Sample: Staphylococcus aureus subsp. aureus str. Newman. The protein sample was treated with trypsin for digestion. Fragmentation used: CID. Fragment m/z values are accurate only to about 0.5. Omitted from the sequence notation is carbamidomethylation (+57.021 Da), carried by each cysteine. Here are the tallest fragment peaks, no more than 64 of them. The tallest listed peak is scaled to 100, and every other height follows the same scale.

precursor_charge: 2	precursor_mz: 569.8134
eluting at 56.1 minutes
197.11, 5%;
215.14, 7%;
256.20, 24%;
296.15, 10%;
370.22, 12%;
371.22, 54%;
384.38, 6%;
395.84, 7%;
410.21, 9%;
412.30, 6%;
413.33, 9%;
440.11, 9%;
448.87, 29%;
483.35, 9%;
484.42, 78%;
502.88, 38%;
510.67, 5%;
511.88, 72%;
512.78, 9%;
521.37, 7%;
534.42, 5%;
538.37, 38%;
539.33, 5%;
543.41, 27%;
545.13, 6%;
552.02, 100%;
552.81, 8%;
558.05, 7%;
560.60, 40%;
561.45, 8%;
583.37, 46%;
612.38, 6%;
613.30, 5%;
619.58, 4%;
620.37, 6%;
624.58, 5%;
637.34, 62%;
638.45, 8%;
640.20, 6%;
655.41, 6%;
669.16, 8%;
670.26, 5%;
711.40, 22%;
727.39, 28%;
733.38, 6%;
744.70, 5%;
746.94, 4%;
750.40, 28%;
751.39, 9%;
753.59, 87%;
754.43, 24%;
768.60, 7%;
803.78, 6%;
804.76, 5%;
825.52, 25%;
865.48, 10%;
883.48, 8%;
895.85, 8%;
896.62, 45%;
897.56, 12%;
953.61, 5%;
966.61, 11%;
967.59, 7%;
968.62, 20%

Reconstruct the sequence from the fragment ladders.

The precursor sits at m/z 569.8134 with charge 2+, so the neutral mass is 1137.612 Da.

Starting from water plus a proton (19.018), the y series reads from the C-terminus:
y ion 256.20: +237.18 = a gap that this step does not resolve
y ion 371.22: +115.02 = D
y ion 484.42: +113.20 = L/I
y ion 583.37: +98.95 = V
y ion 711.40: +128.03 = K/Q
y ion 825.52: +114.12 = N
y ion 896.62: +71.10 = A
Taking the last y ion from MH+ leaves 242.00 = possibly E + L/I, or K/Q + N

Take a proton (1.007) as the start and read the b series from the N-terminus:
b ion 655.41: +654.40 = a gap that this step does not resolve
b ion 768.60: +113.19 = L/I
b ion 883.48: +114.88 = D
Spacing between the final b ion and MH+ minus water: 237.13 = a gap that this step does not resolve

The steps fix (242.00 Da)AN(K/Q)VLD(237.18 Da), where a mass stands for residues that they leave open. L stands for leucine or isoleucine, which have the same mass.

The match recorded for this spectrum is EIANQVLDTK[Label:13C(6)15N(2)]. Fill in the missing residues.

242.00 = EI (calculated 242.127)
237.18 = TK[Label:13C(6)15N(2)] (calculated 237.157)
Whole peptide: calculated 1137.612 Da, measured 1137.612.

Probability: 0.99
Fragment annotation: a2 = 215.14 | y2 = 256.20 | b3-H2O = 296.15 | y3 = 371.22 | b4-H2O = 410.21 | y7++ = 413.33 | y8++ = 448.87 | y4 = 484.42 | b5-H2O = 538.37 | precursor-H2O++ = 560.60 | y5 = 583.37 | b6-H2O = 637.34 | b6-H2O isotope = 638.45 | b6 = 655.41 | y6 = 711.40 | b7-H2O = 750.40 | b7 = 768.60 | y7 = 825.52 | b8-H2O = 865.48 | b8 = 883.48 | y8 = 896.62 | y8 isotope = 897.56 | b9-H2O = 966.61